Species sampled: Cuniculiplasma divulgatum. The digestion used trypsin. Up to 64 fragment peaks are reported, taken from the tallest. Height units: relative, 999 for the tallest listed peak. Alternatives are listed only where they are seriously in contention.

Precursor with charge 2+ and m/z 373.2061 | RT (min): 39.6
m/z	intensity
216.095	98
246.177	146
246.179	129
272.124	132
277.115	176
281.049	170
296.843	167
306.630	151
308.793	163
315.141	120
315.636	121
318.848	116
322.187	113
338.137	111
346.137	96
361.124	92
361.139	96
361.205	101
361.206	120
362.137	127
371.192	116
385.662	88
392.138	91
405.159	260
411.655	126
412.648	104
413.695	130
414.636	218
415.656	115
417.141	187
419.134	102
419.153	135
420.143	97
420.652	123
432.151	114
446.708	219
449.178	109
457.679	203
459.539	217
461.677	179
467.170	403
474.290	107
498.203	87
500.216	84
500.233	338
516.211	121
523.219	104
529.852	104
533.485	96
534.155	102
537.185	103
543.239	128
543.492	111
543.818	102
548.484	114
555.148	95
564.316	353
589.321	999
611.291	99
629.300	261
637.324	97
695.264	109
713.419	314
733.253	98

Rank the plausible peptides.
GVDIDVK (confidence 95%)

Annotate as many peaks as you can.
y5+	589.321
b5+	500.233
b3+	272.124
y2+	246.179
y3+	361.206
y4+	474.290